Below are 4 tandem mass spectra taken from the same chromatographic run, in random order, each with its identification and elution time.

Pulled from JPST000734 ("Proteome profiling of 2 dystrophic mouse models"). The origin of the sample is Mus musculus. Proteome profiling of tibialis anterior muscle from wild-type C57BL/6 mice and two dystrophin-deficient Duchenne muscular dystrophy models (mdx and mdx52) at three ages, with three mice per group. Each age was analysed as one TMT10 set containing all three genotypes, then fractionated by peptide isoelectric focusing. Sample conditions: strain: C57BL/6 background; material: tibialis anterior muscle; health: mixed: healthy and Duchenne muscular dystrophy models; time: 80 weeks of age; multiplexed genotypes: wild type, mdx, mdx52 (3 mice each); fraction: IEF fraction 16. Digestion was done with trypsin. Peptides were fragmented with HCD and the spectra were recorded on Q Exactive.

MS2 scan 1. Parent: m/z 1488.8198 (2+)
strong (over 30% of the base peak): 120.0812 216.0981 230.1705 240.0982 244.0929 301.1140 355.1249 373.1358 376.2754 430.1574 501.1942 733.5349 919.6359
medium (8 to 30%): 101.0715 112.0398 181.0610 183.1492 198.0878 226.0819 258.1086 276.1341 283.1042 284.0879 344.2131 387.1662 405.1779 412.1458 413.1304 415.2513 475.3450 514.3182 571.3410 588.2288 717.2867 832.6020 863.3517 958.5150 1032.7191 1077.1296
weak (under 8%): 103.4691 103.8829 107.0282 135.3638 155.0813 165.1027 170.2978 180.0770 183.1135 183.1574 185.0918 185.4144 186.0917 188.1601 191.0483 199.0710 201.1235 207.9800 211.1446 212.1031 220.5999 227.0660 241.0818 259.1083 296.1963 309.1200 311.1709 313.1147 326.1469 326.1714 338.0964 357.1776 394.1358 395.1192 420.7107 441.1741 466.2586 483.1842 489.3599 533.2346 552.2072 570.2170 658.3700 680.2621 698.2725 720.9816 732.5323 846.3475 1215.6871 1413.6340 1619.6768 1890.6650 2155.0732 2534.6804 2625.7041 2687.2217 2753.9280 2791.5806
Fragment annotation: y(1) +K[TMT6plex] = 376.2754 | y(2) +K[TMT6plex] = 733.5349 | y(3) +V = 832.6020 | y(4) +S = 919.6359 | y(5) +L = 1032.7191 | b(2) +[Acetyl]-SQ = 258.1086 | b(3) +D = 373.1358 | b(4) +G = 430.1574 | b(5) +A = 501.1942 | b(6) +S = 588.2288 | b(8) +QF = 863.3517 | b(2)-H2O = 240.0982 | b(2)-NH3 = 241.0818 | b(3)-H2O = 355.1249 | b(4)-H2O = 412.1458 | b(4)-NH3 = 413.1304 | b(5)-H2O = 483.1842 | b(6)-H2O = 570.2170 | b(7)-H2O = 698.2725 | int(LS-H2O) = 183.1135 | int(SQ-H2O) = 198.0878 | int(LS) = 201.1235 | int(SQ) = 216.0981 | int(QD) = 244.0929 | int(QF) = 276.1341 | int(QDG) = 301.1140 | int(QEV) = 357.1776 | int(FQE-H2O) = 387.1662 | int(FQE) = 405.1779 | int(QFQE) = 533.2346 | imm(Q) = 101.0715 | imm(F) = 120.0812 | cleaved tag = 230.1705
Leading candidate: [Acetyl]-SQDGASQFQEVILQELELSVK[TMT6plex]K[TMT6plex]
Estimated confidence: high
tR = 60.9 min

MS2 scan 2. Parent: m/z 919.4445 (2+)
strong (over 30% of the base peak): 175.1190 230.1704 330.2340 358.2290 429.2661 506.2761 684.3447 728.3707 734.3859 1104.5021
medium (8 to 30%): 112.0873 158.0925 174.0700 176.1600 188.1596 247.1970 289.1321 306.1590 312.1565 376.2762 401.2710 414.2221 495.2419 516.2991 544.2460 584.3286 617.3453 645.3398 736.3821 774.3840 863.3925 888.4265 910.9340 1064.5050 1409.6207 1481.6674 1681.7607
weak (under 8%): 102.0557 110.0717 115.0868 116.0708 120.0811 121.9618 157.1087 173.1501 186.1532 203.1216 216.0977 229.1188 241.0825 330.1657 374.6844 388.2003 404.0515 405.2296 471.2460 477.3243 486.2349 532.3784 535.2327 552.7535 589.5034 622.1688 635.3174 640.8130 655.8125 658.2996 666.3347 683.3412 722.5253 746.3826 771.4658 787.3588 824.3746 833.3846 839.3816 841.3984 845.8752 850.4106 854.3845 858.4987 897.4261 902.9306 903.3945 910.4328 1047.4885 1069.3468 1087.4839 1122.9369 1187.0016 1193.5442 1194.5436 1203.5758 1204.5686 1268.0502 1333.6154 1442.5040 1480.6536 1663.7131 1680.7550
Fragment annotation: y(1) +R = 175.1190 | y(2) +M = 306.1590 | y(3) +V = 405.2296 | y(4) +T = 506.2761 | y(5) +E = 635.3174 | y(6) +V = 734.3859 | y(9) +NTD = 1064.5050 | y(10) +E = 1193.5442 | y(12) +SE = 1409.6207 | y(13) +A = 1480.6536 | b(1) +[TMT6plex]-Q = 358.2290 | b(2) +A = 429.2661 | b(3) +S = 516.2991 | b(4) +E = 645.3398 | b(5) +E = 774.3840 | b(6) +N = 888.4265 | b(8) +TD = 1104.5021 | b(9) +V = 1203.5758 | y(1)-H2O = 157.1087 | y(1)-NH3 = 158.0925 | y(2)-NH3 = 289.1321 | y(3)-NH3 = 388.2003 | b(8)-NH3 = 1087.4839 | a(1) = 330.2340 | a(2) = 401.2710 | a(4) = 617.3453 | p-H2O++ = 910.4328 | p-NH3++ = 910.9340 | int(NT) = 216.0977 | int(VE) = 229.1188 | int(VET-H2O) = 312.1565 | int(VET) = 330.1657 | imm(E) = 102.0557 | imm(R-NH3) = 112.0873 | cleaved tag = 230.1704 | y(10) M+1 = 1194.5436 | b(9) M+1 = 1204.5686
Leading candidate: [TMT6plex]-QASEENTDVETVMR
Estimated confidence: high
tR = 31.7 min

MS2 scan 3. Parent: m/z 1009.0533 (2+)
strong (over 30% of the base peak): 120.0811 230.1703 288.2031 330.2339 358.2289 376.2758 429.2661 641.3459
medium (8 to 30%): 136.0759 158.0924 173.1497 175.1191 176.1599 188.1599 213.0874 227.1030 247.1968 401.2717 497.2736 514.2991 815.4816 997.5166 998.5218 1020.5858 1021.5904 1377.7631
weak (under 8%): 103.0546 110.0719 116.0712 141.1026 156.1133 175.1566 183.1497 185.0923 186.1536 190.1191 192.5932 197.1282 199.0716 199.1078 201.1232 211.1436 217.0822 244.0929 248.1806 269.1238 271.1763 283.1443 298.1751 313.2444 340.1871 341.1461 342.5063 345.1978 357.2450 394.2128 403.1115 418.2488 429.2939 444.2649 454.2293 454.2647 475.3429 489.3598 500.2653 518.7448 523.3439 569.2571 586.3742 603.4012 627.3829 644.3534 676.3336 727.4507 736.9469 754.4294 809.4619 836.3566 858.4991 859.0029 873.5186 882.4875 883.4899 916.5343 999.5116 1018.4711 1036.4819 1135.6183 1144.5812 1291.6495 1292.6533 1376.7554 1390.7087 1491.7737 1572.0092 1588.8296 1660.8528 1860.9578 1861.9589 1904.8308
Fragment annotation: y(1) +R = 175.1191 | y(2) +L = 288.2031 | y(4) +PE = 514.2991 | y(5) +L = 627.3829 | y(7) +FV = 873.5186 | y(8) +F = 1020.5858 | y(9) +D = 1135.6183 | y(11) +LQ = 1376.7554 | y(12) +D = 1491.7737 | y(13) +P = 1588.8296 | b(1) +[TMT6plex]-Q = 358.2289 | b(2) +A = 429.2661 | b(4) +PD = 641.3459 | b(5) +L = 754.4294 | b(6) +Q = 882.4875 | b(7) +D = 997.5166 | b(8) +F = 1144.5812 | b(9) +F = 1291.6495 | b(10) +V = 1390.7087 | y(1)-NH3 = 158.0924 | y(2)-NH3 = 271.1763 | y(4)-NH3 = 497.2736 | a(1) = 330.2339 | a(2) = 401.2717 | int(LP-CO) = 183.1497 | int(PD-CO) = 185.0923 | int(PE-CO) = 199.1078 | int(LP) = 211.1436 | int(PD) = 213.0874 | int(PE) = 227.1030 | int(QD) = 244.0929 | int(LPE) = 340.1871 | int(FFV) = 394.2128 | int(PDLQ) = 454.2293 | int(PDLQD) = 569.2571 | imm(F) = 120.0811 | cleaved tag = 230.1703 | b(7) M+1 = 998.5218 | y(8) M+1 = 1021.5904 | b(9) M+1 = 1292.6533 | y(11) M+1 = 1377.7631
Leading candidate: [TMT6plex]-QAPDLQDFFVLPELR
Estimated confidence: high
tR = 60.3 min

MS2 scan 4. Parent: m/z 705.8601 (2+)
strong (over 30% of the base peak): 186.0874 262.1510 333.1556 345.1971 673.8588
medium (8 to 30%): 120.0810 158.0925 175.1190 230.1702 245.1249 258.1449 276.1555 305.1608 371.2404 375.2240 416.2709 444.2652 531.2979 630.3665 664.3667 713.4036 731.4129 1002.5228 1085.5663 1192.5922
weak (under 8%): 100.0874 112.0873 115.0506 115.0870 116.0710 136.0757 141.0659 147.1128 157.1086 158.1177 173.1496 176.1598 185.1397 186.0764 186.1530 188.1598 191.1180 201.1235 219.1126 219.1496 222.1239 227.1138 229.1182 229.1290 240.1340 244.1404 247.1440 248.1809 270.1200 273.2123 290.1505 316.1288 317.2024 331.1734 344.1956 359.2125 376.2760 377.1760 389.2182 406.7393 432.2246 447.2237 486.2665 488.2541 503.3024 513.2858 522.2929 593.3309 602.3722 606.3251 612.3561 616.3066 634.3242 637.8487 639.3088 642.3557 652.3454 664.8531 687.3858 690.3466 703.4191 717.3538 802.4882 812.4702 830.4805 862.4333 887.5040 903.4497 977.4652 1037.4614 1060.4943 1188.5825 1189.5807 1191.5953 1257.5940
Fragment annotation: y(1) +R = 175.1190 | y(2) +S = 262.1510 | y(3) +D = 377.1760 | b(1) +[TMT6plex]-D = 345.1971 | b(2) +V = 444.2652 | b(3) +S = 531.2979 | b(4) +V = 630.3665 | b(5) +T = 731.4129 | b(6) +V = 830.4805 | b(7) +G = 887.5040 | y(1)-H2O = 157.1086 | y(1)-NH3 = 158.0925 | y(2)-H2O = 244.1404 | y(2)-NH3 = 245.1249 | y(6)-CH4SO = 616.3066 | y(7)-CH4SO = 717.3538 | y(9)-CH4SO = 903.4497 | y(10)-CH4SO = 1002.5228 | b(3)-H2O = 513.2858 | b(4)-H2O = 612.3561 | b(5)-H2O = 713.4036 | b(6)-H2O = 812.4702 | b(9)-CH4SO = 1085.5663 | a(1) = 317.2024 | a(2) = 416.2709 | a(3) = 503.3024 | a(4) = 602.3722 | a(5) = 703.4191 | a(6) = 802.4882 | p-CH4SO++ = 673.8588 | int(TVG-H2O) = 240.1340 | int(TVG) = 258.1449 | imm(R-NH3) = 112.0873 | cleaved tag = 230.1702
Leading candidate: [TMT6plex]-DVSVTVGM[Oxidation]DSR
Estimated confidence: high
tR = 29.5 min